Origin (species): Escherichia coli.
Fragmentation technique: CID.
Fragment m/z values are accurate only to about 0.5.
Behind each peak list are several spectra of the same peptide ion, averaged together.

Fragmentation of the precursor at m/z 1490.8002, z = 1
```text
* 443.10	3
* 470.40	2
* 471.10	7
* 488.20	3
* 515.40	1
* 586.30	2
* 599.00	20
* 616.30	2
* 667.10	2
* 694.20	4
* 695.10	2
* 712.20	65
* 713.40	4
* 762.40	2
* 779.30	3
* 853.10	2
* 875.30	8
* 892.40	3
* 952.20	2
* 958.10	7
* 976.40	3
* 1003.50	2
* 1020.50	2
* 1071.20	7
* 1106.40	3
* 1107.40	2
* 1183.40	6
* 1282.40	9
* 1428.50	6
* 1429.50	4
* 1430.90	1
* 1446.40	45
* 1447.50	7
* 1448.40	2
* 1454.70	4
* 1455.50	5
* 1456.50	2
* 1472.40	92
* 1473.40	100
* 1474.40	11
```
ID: Q[Gln->pyro-Glu]PVYQLYTLLNR - 0.99
PTMs: cyclisation to pyroglutamate on Q1
Formula: C70H107N17O19
Calculated mass: 1489.7929 Da
Bonds covered: 5 of 11
Protein: Probable ketoamine kinase YniA (yniA, P77739)
Organism: Escherichia coli
Annotation: y6+ (779.30); y7+ (892.40); y8+ (1020.50); y10+ (1282.40); b5+ (599.00); b6+ (712.20); b8+ (976.40); b6-H2O+ (694.20); b6-H2O+ isotope (695.10)